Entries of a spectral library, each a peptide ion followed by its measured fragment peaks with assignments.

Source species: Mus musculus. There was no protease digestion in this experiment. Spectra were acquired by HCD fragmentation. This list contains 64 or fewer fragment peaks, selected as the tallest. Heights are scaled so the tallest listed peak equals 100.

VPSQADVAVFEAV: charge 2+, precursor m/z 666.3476
  101.072(3) (imm Q)
  102.056(20) (imm E)
  103.055(4)
  109.065(3)
  110.072(9)
  113.060(4)
  115.076(3)
  118.087(18) (y1)
  120.081(100) (imm F)
  123.081(6)
  129.103(21)
  132.102(4)
  136.076(12)
  137.096(3)
  139.112(3)
  143.118(6)
  153.091(3)
  155.107(3)
  157.097(6) (int. PS-CO)
  159.092(3)
  166.086(3)
  169.086(4)
  171.113(5) (y2-H2O)
  173.092(3) (int. EA-CO)
  179.107(2)
  183.077(3) (int. EA-H2O)
  184.074(23)
  185.092(7) (int. PS)
  187.144(2)
  189.124(27) (y2)
  197.129(3) (b2)
  201.087(4) (int. EA)
  201.124(3)
  219.149(3) (int. VF-CO)
  226.119(2)
  247.144(4) (int. VF)
  249.124(9) (int. FE-CO)
  277.119(37) (int. FE)
  300.156(3) (y3-H2O)
  311.197(6)
  313.151(3) (int. PSQ)
  348.156(6) (int. FEA)
  355.070(3)
  359.029(8)
  376.187(4) (int. VFE)
  384.188(4) (int. PSQA)
  384.698(4)
  429.089(2)
  434.233(6)
  481.204(3)
  499.215(9) (int. PSQAD)
  507.767(3)
  580.273(4) (b6-H2O)
  598.284(10) (b6)
  669.321(8)
  697.352(7) (b7)
  744.397(3)
  750.378(3) (b8-H2O)
  768.389(34) (b8)
  849.448(3)
  867.458(42) (b9)
  915.458(2)
  1014.526(10) (b10)
  1143.568(3) (b11)
How sure: 0.99

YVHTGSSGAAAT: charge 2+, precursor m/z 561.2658
  110.072(40) (imm H)
  115.087(9) (int. AA-CO)
  116.071(10)
  120.066(90) (y1)
  129.103(61)
  130.050(35)
  133.061(19)
  136.062(25)
  136.076(45) (imm Y)
  143.082(16) (int. AA)
  145.061(68) (int. GS)
  147.077(8)
  156.077(11)
  162.022(10)
  173.093(97) (y2-H2O)
  175.112(24)
  177.033(9)
  179.049(32)
  184.074(8)
  191.103(55) (y2)
  192.139(21)
  213.087(8)
  218.118(9)
  225.099(8)
  235.145(44) (a2)
  239.114(12) (int. HT)
  244.130(39) (y3-H2O)
  265.032(19)
  267.027(17)
  277.119(13)
  308.092(46)
  348.071(8)
  382.188(9) (b3-H2O)
  400.199(31) (b3)
  412.189(27)
  416.702(14)
  420.123(50)
  421.107(23)
  421.127(78)
  421.194(33) (y10-H2O++)
  422.110(24)
  423.103(11)
  430.699(29) (b9++)
  452.220(8)
  466.218(18) (b10++)
  501.247(14) (b4)
  517.273(9)
  542.229(16)
  543.255(11)
  552.261(18) (prec-H2O++)
  554.284(10)
  598.259(10)
  651.286(8)
  669.297(20)
  740.334(9)
  771.343(8) (b8-H2O)
  789.354(24) (b8)
  832.396(11) (a9)
  842.381(16) (b9-H2O)
  860.391(100) (b9)
  903.434(8) (a10)
  913.418(17) (b10-H2O)
  931.429(96) (b10)
  1002.466(17) (b11)
How sure: 0.99